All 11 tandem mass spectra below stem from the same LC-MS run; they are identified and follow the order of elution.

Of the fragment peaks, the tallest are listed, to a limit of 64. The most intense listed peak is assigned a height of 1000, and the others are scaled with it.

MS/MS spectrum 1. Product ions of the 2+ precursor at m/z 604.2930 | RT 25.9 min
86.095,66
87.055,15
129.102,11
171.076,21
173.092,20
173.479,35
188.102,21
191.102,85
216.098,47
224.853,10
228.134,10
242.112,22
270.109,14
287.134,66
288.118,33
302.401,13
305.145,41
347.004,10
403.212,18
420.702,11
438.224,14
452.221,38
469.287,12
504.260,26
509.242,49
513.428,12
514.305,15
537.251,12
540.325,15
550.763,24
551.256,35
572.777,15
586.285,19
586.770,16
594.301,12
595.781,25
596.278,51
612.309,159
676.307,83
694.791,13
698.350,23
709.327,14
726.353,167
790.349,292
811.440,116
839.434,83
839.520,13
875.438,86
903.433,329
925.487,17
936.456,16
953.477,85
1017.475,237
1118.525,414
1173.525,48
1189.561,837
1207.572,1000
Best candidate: RM(ox)VTGDNINTA
Chance of being right: 0.99
Precursor error: +4.3 ppm; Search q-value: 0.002
What each peak is: Imm-L/I (86.10); Imm-N (87.06); y2-18 (173.09); y2 (191.10); y3-18 (287.13); y3-17 (288.12); y3 (305.15); b3 (403.21); b8^2 (452.22); b4 (504.26); b9^2 (509.24); b10-18^2 (550.76); b10-17^2 (551.26); precursor-17^2 (595.78); b6-64 (612.31); b6 (676.31); b7-64 (726.35); b7 (790.35); b8-64 (839.43); a8 (875.44); b8 (903.43); b9-64 (953.48); b9 (1017.48); b10 (1118.53); precursor (1207.57)

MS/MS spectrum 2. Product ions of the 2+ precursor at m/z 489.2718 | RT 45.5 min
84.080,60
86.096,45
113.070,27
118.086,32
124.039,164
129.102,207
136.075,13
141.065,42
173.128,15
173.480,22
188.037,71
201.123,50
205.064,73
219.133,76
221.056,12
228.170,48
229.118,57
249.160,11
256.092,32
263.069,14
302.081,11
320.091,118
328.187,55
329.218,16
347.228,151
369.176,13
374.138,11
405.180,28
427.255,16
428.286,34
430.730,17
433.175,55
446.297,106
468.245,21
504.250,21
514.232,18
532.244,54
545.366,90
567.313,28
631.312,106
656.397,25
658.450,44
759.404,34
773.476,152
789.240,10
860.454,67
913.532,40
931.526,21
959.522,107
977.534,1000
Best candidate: GM(ox)DLVVKTV
Chance of being right: 0.99
Precursor error: +2.8 ppm; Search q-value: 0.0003
What each peak is: Imm-K-17 (84.08); Imm-L/I (86.10); y1 (118.09); b2-64 (141.07); y2-18 (201.12); b2 (205.06); y2 (219.13); b3-64 (256.09); b3-18 (302.08); b3 (320.09); internal DLV (328.19); y3-18 (329.22); y3 (347.23); b4-64 (369.18); a4 (405.18); internal DLVV (427.26); y4-18 (428.29); b8^2 (430.73); b4 (433.18); y4 (446.30); b5-64 (468.25); a5 (504.25); b5-18 (514.23); b5 (532.24); y5 (545.37); b6-64 (567.31); b6 (631.31); y6 (658.45); b7 (759.40); y7 (773.48); b8 (860.45); precursor (977.53)

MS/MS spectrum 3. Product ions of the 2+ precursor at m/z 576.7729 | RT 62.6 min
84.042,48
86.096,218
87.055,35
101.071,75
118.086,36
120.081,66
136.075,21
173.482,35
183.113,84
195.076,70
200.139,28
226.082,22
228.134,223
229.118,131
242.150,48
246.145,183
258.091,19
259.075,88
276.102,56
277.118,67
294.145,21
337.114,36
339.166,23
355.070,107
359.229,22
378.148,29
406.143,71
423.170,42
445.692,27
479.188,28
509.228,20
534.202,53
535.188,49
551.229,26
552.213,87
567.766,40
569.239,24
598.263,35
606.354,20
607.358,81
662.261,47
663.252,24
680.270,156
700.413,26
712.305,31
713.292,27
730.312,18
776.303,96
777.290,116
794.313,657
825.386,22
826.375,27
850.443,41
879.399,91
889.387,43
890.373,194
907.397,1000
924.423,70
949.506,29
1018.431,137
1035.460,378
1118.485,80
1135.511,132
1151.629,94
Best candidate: QM(ox)FEQNLQV
Chance of being right: 0.99
Precursor error: +2.7 ppm; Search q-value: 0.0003
What each peak is: Imm-L/I (86.10); Imm-N (87.06); a1 (101.07); y1 (118.09); Imm-F (120.08); y2-18 (228.13); y2-17 (229.12); internal LQ (242.15); y2 (246.15); b2-18 (258.09); b2-17 (259.08); b2 (276.10); internal FE (277.12); y3 (359.23); b3-17 (406.14); b3 (423.17); b4-18 (534.20); b4-17 (535.19); b4 (552.21); precursor-18^2 (567.77); b5-18 (662.26); b5 (680.27); b6-64 (730.31); b6-18 (776.30); b6-17 (777.29); b6 (794.31); a7 (879.40); b7-18 (889.39); b7-17 (890.37); b7 (907.40); b8-17 (1018.43); b8 (1035.46)

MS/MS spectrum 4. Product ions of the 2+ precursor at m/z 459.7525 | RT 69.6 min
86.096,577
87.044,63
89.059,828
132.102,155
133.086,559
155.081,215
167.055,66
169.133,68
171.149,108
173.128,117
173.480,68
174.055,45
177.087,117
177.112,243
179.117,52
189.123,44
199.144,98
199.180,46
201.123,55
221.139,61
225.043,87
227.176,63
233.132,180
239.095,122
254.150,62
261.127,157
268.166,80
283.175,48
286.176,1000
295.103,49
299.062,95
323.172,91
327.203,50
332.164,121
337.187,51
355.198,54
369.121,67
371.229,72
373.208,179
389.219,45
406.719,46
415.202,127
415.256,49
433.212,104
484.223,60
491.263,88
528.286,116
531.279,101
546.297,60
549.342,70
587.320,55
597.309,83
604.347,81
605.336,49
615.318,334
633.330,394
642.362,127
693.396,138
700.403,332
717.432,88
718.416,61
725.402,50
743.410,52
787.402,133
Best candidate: M(ox)IATISPGI
Chance of being right: 0.99
Precursor error: +1.4 ppm; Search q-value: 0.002
What each peak is: Imm-L/I (86.10); y1 (132.10); internal PG (155.08); internal IS-28 (173.13); y2 (189.12); internal IS (201.12); a2 (233.13); b2 (261.13); y3-18 (268.17); y3 (286.18); b3 (332.16); y4-18 (355.20); y4 (373.21); b4-18 (415.20); b4 (433.21); b5-18 (528.29); b5 (546.30); a6 (605.34); b6-18 (615.32); b6 (633.33); b8 (787.40)

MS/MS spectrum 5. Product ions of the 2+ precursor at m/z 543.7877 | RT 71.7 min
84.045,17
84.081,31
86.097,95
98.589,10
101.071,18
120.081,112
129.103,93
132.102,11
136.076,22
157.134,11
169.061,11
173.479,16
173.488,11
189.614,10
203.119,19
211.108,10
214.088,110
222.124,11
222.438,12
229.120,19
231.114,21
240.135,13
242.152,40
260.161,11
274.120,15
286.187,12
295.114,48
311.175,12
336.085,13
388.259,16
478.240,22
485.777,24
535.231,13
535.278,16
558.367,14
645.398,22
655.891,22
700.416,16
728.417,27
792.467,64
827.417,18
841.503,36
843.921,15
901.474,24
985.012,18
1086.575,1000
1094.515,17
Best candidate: FM(ox)FSGLKQI
Chance of being right: 0.99
Precursor error: +2.7 ppm; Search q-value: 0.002
What each peak is: Imm-Q-17 (84.05); Imm-K-17 (84.08); Imm-L/I (86.10); Imm-Q (101.07); Imm-F (120.08); y1 (132.10); b2-64 (231.11); y2-18 (242.15); y2 (260.16); b2 (295.11); y3 (388.26); b8^2 (478.24); precursor-17^2 (535.28); y5 (558.37); y6 (645.40); y7 (792.47); b7 (827.42); precursor (1086.58)

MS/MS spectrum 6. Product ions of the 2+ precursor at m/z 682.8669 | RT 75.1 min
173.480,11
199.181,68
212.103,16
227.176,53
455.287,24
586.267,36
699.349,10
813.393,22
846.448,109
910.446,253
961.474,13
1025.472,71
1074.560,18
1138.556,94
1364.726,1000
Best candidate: LLLDPNIYRTM(ox)
Chance of being right: 0.99
Precursor error: +1.7 ppm; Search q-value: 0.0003
What each peak is: a2 (199.18); b2 (227.18); b4 (455.29); y4 (586.27); y5 (699.35); y6 (813.39); y7-64 (846.45); y7 (910.45); y8-64 (961.47); y8 (1025.47); y9-64 (1074.56); y9 (1138.56); precursor (1364.73)

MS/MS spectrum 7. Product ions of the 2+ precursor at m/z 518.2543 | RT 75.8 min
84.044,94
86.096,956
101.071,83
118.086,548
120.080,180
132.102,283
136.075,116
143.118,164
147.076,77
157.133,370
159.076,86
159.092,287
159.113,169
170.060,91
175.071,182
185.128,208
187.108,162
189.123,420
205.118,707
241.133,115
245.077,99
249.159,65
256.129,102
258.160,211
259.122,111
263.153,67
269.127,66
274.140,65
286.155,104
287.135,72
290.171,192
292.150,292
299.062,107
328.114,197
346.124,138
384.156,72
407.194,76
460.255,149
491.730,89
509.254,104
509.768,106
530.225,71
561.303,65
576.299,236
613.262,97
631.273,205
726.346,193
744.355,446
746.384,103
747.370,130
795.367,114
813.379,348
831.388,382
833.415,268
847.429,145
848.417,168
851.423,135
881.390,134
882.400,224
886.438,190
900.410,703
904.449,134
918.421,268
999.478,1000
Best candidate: WVDETLSSV
Chance of being right: 0.99
Precursor error: +1.9 ppm; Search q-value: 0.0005
What each peak is: Imm-E-18 (84.04); Imm-L/I (86.10); y1 (118.09); internal SS-28 (147.08); Imm-W (159.09); internal SS (175.07); y2-18 (187.11); y2 (205.12); internal DE (245.08); a2 (258.16); y3-18 (274.14); b2 (286.16); y3 (292.15); internal DET-18 (328.11); internal DET (346.12); b4 (530.23); b5-18 (613.26); b5 (631.27); b6-18 (726.35); b6 (744.36); b7-18 (813.38); b7 (831.39); b8-18 (900.41); b8 (918.42)
Likely co-fragmented peptide: AIFGATGQTGL, 2+, precursor 518.28. Ions: y1 (132.10); b2 (185.13); y2 (189.12); y3 (290.17); b5 (460.26); b6 (561.30); y6 (576.30); b8 (746.38); b9 (847.43); y9 (851.42); b10 (904.45)

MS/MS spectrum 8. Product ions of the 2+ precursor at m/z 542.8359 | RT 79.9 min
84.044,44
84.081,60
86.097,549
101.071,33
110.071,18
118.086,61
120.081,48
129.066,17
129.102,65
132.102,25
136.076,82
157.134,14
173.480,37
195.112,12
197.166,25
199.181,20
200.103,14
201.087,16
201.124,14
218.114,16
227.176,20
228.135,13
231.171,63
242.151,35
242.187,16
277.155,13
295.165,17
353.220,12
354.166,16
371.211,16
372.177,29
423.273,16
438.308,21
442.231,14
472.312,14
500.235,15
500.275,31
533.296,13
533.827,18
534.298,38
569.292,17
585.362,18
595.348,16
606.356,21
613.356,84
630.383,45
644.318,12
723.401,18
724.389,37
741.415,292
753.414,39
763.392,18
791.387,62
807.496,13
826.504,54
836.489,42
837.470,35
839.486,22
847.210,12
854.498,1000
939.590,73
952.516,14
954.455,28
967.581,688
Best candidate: KIEELQLIV
Chance of being right: 0.99
Precursor error: +3.0 ppm; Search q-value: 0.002
What each peak is: Imm-E-18 (84.04); Imm-K-17 (84.08); Imm-L/I (86.10); Imm-Q (101.07); y1 (118.09); internal LI-28 (199.18); internal LI (227.18); y2 (231.17); internal LQ (242.15); b2 (242.19); b3-18 (353.22); internal IEE-18 (354.17); b6^2 (371.21); internal IEE (372.18); y4 (472.31); internal EELQ (500.24); b4 (500.28); precursor-18^2 (533.83); a5 (585.36); b5-18 (595.35); b5 (613.36); b6-18 (723.40); b6-17 (724.39); b6 (741.42); a7 (826.50); b7-18 (836.49); b7-17 (837.47); b7 (854.50); a8 (939.59); b8 (967.58)

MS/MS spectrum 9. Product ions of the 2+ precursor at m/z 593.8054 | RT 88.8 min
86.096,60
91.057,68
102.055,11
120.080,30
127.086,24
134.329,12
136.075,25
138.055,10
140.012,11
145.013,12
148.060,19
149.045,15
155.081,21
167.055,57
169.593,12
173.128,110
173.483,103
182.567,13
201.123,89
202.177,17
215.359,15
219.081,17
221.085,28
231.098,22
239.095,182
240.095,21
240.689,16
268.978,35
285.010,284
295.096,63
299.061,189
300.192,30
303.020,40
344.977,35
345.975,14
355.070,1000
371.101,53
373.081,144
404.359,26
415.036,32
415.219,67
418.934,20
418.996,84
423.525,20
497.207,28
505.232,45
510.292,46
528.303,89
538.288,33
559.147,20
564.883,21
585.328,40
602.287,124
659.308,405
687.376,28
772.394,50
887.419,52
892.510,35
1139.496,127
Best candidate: SLVDLGPPLM(ox)E
Chance of being right: 0.99
Precursor error: +0.9 ppm; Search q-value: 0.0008
What each peak is: Imm-L/I (86.10); Imm-E (102.06); y1 (148.06); a2 (173.13); b2 (201.12); y2-64 (231.10); y2 (295.10); b3 (300.19); b4 (415.22); y4 (505.23); b5-18 (510.29); b5 (528.30); y5-64 (538.29); b6 (585.33); y5 (602.29); y6 (659.31); y7 (772.39); y8 (887.42); b9 (892.51)

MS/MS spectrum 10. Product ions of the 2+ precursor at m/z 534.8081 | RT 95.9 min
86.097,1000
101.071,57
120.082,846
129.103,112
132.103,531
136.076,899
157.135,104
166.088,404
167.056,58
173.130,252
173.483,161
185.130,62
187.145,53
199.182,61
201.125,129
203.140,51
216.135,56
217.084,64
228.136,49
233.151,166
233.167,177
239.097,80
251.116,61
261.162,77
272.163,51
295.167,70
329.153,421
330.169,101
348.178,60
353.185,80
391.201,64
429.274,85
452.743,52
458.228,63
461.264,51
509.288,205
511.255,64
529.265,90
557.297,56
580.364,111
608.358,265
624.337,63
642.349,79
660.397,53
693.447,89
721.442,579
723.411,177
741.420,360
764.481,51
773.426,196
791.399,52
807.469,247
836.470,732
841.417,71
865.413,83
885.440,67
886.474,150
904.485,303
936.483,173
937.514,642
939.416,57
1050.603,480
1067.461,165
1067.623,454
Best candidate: (pyro)-QLQRVIDTI
Chance of being right: 0.99
Precursor error: +3.9 ppm; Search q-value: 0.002
What each peak is: Imm-L/I (86.10); Imm-Q (101.07); y1 (132.10); y2 (233.15); y3-18 (330.17); y3 (348.18); b3 (353.19); y4 (461.26); b4 (509.29); a5 (580.36); b5 (608.36); a6 (693.45); b6 (721.44); b7 (836.47); b8 (937.51)

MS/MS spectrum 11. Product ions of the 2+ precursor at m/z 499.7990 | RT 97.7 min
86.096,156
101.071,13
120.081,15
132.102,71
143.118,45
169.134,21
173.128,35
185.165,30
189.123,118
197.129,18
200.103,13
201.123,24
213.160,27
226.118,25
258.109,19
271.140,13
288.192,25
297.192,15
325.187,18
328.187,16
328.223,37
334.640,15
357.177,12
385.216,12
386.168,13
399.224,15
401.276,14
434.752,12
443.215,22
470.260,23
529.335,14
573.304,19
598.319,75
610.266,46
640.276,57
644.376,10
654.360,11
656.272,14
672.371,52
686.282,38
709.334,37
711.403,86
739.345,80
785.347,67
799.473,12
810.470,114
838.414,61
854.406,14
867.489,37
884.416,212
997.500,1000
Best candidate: VLDAAQIVGL
Chance of being right: 0.99
Precursor error: +2.7 ppm; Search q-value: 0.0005
What each peak is: Imm-L/I (86.10); Imm-Q (101.07); y1 (132.10); a2 (185.17); y2 (189.12); b2 (213.16); internal DAA (258.11); internal AAQ (271.14); y3 (288.19); b3 (328.19); internal DAAQ (386.17); b4 (399.22); y4 (401.28); b5 (470.26); y5 (529.34); b6 (598.32); b7 (711.40); b8 (810.47); b9 (867.49)

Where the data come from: The sample material stems from Homo sapiens. Recorded for this sample: run type: fraction series; strain: SK-N-MC expressing HLA-A*02:01; material: cells; health: Ewing sarcoma; treatment: untreated; extract: HLA class I peptides (bb7.2 immunoprecipitation); fraction: 1. Protease digestion: not performed. Instrument of acquisition: Orbitrap Fusion.